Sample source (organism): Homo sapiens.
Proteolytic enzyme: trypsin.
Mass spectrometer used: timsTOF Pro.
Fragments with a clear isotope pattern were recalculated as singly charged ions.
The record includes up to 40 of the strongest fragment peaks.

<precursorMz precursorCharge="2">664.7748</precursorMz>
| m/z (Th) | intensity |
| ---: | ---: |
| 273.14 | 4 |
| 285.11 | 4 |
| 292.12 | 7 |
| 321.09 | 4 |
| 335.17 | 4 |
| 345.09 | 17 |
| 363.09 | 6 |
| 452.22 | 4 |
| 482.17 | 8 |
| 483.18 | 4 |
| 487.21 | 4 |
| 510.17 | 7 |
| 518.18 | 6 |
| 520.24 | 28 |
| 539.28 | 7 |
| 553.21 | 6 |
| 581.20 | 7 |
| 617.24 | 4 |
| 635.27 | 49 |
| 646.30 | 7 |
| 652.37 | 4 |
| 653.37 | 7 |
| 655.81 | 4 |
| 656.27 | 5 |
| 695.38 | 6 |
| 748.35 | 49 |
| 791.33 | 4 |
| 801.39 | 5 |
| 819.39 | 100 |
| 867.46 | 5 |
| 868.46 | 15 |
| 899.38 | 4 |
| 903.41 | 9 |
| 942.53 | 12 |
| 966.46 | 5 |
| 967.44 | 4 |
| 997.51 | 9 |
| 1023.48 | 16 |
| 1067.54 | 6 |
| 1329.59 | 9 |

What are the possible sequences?
- CDSGFALDSEER - 99%

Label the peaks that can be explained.
- y4, 520.24
- y5, 635.27
- y6, 748.35
- y7, 819.39
- y8, 966.46
- y9, 1023.48
- b4, 363.09
- b5, 510.17
- b6, 581.20
- b4-H2O, 345.09
- a6, 553.21

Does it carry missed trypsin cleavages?
None present.